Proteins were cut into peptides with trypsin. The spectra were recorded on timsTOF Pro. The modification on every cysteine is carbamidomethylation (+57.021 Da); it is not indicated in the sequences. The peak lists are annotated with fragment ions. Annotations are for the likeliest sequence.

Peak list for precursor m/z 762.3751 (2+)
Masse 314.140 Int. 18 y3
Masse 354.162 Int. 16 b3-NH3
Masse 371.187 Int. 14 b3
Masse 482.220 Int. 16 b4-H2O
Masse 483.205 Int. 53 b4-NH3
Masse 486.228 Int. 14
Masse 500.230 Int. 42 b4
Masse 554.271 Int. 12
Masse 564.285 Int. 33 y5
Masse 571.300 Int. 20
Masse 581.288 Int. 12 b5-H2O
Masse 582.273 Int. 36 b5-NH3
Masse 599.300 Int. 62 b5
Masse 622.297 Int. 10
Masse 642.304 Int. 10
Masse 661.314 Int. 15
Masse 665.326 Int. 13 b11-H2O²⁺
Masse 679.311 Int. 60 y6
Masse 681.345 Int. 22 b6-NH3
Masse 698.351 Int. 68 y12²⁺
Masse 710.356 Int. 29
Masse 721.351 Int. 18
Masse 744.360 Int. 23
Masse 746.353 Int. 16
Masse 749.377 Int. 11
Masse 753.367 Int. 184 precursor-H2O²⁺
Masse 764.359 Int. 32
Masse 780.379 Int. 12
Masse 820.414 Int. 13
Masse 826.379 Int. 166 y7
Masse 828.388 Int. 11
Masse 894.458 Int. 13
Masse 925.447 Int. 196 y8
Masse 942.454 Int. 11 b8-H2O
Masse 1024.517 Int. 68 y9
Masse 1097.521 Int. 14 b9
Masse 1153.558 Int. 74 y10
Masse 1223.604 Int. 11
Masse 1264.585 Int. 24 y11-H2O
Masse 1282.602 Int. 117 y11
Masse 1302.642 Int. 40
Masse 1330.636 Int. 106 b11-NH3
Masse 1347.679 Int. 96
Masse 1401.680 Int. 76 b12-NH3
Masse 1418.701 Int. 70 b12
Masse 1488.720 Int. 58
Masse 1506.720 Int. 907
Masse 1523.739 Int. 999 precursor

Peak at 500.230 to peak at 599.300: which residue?
The interval measures 99.070 and matches valine (V), residue mass 99.068.

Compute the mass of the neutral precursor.
Computed: 1522.736 Da. Method: (m/z − 1.00728) × 2.

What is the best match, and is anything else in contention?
{"QLEEVVFDHLHAS": "high"}